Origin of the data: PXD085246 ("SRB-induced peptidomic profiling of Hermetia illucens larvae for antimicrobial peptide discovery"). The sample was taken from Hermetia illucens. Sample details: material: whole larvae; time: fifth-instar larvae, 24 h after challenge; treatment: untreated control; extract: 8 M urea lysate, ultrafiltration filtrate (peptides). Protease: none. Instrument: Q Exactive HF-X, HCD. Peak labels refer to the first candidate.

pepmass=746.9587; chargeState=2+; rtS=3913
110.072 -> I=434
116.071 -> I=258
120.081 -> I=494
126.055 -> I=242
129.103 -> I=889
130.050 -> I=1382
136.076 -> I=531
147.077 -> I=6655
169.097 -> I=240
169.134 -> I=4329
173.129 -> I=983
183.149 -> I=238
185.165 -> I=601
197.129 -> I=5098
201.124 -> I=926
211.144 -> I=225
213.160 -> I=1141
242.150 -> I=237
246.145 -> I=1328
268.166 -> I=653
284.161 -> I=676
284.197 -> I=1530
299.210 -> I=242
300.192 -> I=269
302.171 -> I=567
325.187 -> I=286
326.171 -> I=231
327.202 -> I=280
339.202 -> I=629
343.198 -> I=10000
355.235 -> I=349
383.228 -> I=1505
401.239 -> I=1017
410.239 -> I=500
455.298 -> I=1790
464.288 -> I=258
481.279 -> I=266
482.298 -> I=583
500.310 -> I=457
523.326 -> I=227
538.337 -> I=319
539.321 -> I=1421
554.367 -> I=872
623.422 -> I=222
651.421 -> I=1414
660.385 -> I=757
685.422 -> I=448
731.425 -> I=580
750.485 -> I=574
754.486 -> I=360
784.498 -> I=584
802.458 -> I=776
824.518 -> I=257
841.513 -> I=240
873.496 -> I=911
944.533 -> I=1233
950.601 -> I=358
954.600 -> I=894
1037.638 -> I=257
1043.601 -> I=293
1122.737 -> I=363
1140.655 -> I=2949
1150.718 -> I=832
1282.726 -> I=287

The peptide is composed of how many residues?
15 amino acid residues.

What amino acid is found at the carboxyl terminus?
Glutamine, written Q.

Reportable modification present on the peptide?
None.

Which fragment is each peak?
- 147.077: y1
- 246.145: y2
- 343.198: y3
- 539.321: y5
- 201.124: b2
- 302.171: b3
- 401.239: b4
- 500.310: b5
- 685.422: b7
- 784.498: b8
- 841.513: b9
- 954.600: b10
- 1150.718: b12
- 130.050: y1-NH3
- 325.187: y3-H2O
- 326.171: y3-NH3
- 284.161: b3-H2O
- 383.228: b4-H2O
- 482.298: b5-H2O
- 173.129: a2
- 169.134: PV-CO internal
- 183.149: IP-CO internal
- 197.129: PV internal
- 211.144: IP internal
- 268.166: GIP internal
- 300.192: VTV internal
- 327.202: GVGI internal

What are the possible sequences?
TVTVVKGVGIPVPVQ [high, 99%]
Likely interfering peptide: LVAAPVAAAAPVFAAR (2+, m/z 747.94): b2 213.160, b3 284.197, b4 355.235, y6 660.385, y7 731.425, y8 802.458, y9 873.496, y10 944.533, y11 1043.601, y12 1140.655, y14 1282.726